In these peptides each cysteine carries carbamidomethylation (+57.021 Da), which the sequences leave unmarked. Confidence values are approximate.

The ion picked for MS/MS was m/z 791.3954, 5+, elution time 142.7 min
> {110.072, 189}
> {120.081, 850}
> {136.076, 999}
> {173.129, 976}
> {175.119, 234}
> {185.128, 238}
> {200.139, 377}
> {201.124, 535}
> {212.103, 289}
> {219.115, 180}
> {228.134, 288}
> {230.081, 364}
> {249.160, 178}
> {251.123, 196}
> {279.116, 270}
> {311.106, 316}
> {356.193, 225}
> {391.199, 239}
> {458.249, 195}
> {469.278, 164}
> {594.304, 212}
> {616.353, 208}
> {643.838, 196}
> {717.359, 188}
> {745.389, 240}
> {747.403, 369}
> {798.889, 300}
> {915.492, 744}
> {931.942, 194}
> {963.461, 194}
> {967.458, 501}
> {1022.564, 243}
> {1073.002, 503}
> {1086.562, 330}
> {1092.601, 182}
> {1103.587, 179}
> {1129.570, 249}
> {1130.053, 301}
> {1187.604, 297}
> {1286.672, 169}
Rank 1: YLSDHSFLVSQGDREQAPNLVYM[+15.9949]VTGNPASDEIKR
P(correct): 90%
Theoretical neutral mass: 3951.9061 Da; Mass error: +8.7 ppm; Explained intensity: 73%; Cleavages seen: 12 of 34; Protein: von Willebrand factor (VWF, P04275); Organism: Homo sapiens; Neutral mass: 3951.941 Da; Order taken from the database: Y1-L8, V9-Q16, P18-N19, L20-V21, G26-N27, P28-A29, S30-K34
Fragment ions: immonium H (110.072), immonium F (120.081), immonium Y (136.076), internal LS-CO (173.129), y1 (175.119), y3-NH3++ (200.139), internal LS (201.124), internal PN (212.103), internal NL (228.134), a2 (249.160), internal YM[+15.9949] (311.106), y8++ (458.249), y11++ (594.304), y12++ (643.838), y13++ (717.359), y6 (747.403), y14++ (798.889), y8 (915.492), b16++ (931.942), b8 (963.461), b17++ (967.458), b19++ (1073.002), y10 (1086.562), y11 (1187.604), y12 (1286.672)

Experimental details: Sample source (organism): Homo sapiens. Sample conditions: material: breast tumour tissue (FFPE) spiked with super-SILAC mix. enzyme=trypsin. The fragmentation method was HCD.